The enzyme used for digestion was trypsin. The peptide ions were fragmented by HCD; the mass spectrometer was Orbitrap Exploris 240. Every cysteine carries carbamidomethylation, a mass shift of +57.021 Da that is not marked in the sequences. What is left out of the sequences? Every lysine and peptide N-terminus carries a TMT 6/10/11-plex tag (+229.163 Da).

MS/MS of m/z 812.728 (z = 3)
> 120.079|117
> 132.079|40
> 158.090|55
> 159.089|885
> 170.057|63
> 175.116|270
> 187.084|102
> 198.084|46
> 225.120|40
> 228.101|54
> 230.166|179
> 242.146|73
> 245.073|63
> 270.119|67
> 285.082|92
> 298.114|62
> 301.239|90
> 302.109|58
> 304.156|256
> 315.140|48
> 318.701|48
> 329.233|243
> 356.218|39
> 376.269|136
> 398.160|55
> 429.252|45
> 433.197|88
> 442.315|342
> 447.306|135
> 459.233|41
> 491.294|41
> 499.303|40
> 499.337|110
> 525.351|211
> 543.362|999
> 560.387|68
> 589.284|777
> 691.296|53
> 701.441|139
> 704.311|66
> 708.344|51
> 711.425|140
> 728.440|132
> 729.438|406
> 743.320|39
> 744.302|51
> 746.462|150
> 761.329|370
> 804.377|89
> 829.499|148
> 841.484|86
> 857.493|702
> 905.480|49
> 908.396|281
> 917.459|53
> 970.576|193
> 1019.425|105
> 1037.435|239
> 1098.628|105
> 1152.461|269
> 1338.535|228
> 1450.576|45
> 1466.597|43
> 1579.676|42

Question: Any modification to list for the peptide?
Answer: No, nothing to report.

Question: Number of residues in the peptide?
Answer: 18 residues.

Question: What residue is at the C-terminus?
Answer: Arginine (R).

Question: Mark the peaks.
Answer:
120.079 imm(F)
158.090 y1-NH3
159.089 imm(W)
175.116 y1
230.166 tag ion
242.146 internal QL
245.073 internal DE
301.239 a1
302.109 internal WD
304.156 y2
315.140 internal WQ
329.233 b1
433.197 y3
442.315 b2
525.351 b3-H2O
543.362 b3
589.284 y5
701.441 a4
704.311 y6
711.425 b4-H2O
729.438 b4
743.320 y7-H2O
744.302 y7-NH3
761.329 y7
829.499 a5
857.493 b5
908.396 y8
970.576 b6
1019.425 y9-H2O
1037.435 y9
1098.628 b7
1152.461 y10
1338.535 y11
1466.597 y12
1579.676 y13

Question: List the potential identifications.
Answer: VLTWQLQWDEFGDGVEER
Estimated probability: 99%